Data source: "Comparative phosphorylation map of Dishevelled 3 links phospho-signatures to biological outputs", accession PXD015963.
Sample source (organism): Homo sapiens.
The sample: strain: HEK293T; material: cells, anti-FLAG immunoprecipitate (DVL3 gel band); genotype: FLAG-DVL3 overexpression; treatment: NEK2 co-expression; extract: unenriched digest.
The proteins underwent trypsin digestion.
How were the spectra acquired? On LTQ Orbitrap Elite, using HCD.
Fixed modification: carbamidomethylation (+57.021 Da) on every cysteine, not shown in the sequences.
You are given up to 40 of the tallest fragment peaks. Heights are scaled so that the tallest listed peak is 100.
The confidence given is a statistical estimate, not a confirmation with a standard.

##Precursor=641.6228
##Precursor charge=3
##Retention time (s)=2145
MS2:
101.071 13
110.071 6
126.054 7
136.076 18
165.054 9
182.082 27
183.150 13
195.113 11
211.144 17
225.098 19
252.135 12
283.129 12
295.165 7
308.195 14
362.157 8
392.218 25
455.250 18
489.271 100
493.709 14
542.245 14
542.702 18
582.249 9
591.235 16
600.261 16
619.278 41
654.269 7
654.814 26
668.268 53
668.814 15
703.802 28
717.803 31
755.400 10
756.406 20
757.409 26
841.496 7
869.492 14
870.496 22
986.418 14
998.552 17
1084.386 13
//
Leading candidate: SHHTHPS(+79.97)YGPPGVPPLY
Chance of being right: 95%
Formula: C86H120N23O26P; Calculated monoisotopic mass: 1921.8512 Da; Matched intensity: 69%; Bonds covered: 10 of 16; Taxon: Homo sapiens; Neutral mass: 1921.847 Da; Specificity: one end was not made by the enzyme
Labelled peaks:
- y(1), 182.082
- y(2), 295.165
- y(3), 392.218
- y(4), 489.271
- b(2), 225.098
- b(3), 362.157
- b(5), 600.261
- b(9), 1084.386
- b(9)(2+), 542.702
- b(10)(2+), 591.235
- b(12)(2+), 668.268
- b(13)(2+), 717.803
- b(5)-H2O, 582.249
- b(9)-H3PO4, 986.418
- b(9)-H3PO4(2+), 493.709
- b(10)-H3PO4(2+), 542.245
- b(12)-H3PO4(2+), 619.278
- b(13)-H3PO4(2+), 668.814
- int(PL-CO), 183.150
- int(PP), 195.113
- int(PL), 211.144
- int(GPP), 252.135
- int(PPL), 308.195
- immonium H, 110.071
- immonium Y, 136.076